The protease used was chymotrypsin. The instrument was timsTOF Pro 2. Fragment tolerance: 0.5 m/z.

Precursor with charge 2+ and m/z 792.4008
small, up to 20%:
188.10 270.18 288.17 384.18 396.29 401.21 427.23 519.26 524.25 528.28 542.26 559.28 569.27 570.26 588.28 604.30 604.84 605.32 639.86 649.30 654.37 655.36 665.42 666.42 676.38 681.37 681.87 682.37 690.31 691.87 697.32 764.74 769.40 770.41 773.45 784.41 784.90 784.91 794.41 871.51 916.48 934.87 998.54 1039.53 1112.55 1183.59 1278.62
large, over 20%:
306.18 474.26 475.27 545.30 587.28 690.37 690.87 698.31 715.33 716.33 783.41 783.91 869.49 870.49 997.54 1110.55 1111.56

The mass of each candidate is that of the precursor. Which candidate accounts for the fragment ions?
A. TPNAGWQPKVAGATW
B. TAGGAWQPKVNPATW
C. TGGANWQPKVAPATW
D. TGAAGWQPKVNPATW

Answer: C, TGGANWQPKVAPATW. Matching b and y ions: 6 for A, 10 for B, 16 for C and 9 for D.

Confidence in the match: firm
Peak assignments: y2 = 306.18; y4 = 474.26; y5 = 545.30; y8 = 869.49; y9 = 997.54; y10 = 1183.59; y11^2+ = 649.30; b5 = 401.21; b6 = 587.28; b7 = 715.33; b10 = 1039.53; b11 = 1110.55; b12^2+ = 604.30; b13 = 1278.62; b13^2+ = 639.86; b14^2+ = 690.37; y2-H2O = 288.17; y5-NH3 = 528.28; b5-NH3 = 384.18; b6-H2O = 569.27; b6-NH3 = 570.26; b7-H2O = 697.32; b7-NH3 = 698.31; b8-H2O = 794.41; a3 = 188.10; a6 = 559.28; precursor-H2O^2+ = 783.41; y4 M+1 = 475.27; b6 M+1 = 588.28; b7 M+1 = 716.33; y8 M+1 = 870.49; y9 M+1 = 998.54